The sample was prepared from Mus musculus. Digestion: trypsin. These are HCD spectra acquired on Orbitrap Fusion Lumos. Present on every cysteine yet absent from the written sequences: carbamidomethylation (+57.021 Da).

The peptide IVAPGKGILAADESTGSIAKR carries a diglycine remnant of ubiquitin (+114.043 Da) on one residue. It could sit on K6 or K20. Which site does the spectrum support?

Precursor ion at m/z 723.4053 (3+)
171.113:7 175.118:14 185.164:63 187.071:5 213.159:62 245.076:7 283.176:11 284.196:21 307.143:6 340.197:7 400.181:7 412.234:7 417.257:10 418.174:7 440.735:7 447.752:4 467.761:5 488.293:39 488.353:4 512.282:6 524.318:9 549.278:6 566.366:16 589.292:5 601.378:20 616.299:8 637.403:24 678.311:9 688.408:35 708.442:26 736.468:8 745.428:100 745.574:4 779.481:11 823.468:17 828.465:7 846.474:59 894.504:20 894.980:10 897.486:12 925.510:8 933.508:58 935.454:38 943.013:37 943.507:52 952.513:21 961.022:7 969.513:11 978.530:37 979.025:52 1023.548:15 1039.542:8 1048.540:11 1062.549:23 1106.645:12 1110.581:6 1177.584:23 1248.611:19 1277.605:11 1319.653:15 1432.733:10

site: K20 | peptide: IVAPGKGILAADESTGSIAK[GG]R. For y3 at 488.293, y6 at 745.428 and y7 at 846.474, K20 gives a match and placement on K6 gives none.

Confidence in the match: 0.99
Fragment ions:
ion	m/z
y1	175.118
y2	417.257
y3	488.293
y4	601.378
y5	688.408
y6	745.428
y7	846.474
y8	933.508
y9	1062.549
y10	1177.584
y10++	589.292
y11	1248.611
y12	1319.653
y13	1432.733
y18++	943.013
y19++	978.530
b2	213.159
b3	284.196
b6	566.366
b8	736.468
b12	1106.645
y7-H2O	828.465
y11-NH3++	616.299
y19-H2O++	969.513
a2	185.164
internal AD	187.071
internal DE	245.076
internal PGK	283.176
internal PGKG	340.197
y18++ isotope	943.507
y19++ isotope	979.025
Probable co-eluting peptide: AVNDLGTVEIECK, charge 2, m/z 724.36; its peaks: b2 171.113, y2 307.143, b4 400.181, y5 678.311, y8 935.454, y11 1277.605